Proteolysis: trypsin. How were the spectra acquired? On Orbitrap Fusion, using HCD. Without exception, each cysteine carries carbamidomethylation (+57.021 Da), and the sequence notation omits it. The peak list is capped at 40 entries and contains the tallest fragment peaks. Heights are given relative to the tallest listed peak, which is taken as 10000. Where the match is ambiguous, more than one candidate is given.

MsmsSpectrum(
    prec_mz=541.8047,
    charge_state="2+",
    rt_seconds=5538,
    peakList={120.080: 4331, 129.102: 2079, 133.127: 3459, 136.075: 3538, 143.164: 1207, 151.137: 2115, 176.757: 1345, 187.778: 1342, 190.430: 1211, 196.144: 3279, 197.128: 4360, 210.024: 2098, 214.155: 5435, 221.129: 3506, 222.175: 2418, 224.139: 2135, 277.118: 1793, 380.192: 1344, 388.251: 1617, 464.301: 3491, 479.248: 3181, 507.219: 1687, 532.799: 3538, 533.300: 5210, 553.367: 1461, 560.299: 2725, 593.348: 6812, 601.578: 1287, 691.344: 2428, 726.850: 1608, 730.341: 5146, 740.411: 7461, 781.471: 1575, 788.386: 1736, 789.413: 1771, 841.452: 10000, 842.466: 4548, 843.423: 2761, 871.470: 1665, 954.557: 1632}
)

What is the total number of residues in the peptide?
Residue count: 9.

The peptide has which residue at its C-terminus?
Lysine [K].

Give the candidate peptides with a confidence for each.
QLTFEEIAK[Label:2H(4)] [secure, 99%]

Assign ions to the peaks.
841.452 [y7+], 740.411 [y6+], 593.348 [y5+], 214.155 [a2+], 730.341 [b6-H2O+], 120.080 [immonium F], 532.799 [prec-H2O++], 464.301 [y4+], 133.127 [y1-H2O+], 843.423 [b7-H2O+], 222.175 [y2+], 224.139 [b2-H2O+], 151.137 [y1+], 277.118 [int. FE]

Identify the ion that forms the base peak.
m/z 841.452 represents y7+, namely the last 7 residues (TFEEIAK), charge 1+.

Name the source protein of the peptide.
26S proteasome non-ATPase regulatory subunit 13 (PSMD13, Q9UNM6), residues 290 to 298.

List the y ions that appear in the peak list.
y1, y2, y4, y5, y6 and y7.

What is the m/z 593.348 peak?
m/z 593.348 is y5+: the last 5 residues (EEIAK), charge 1+.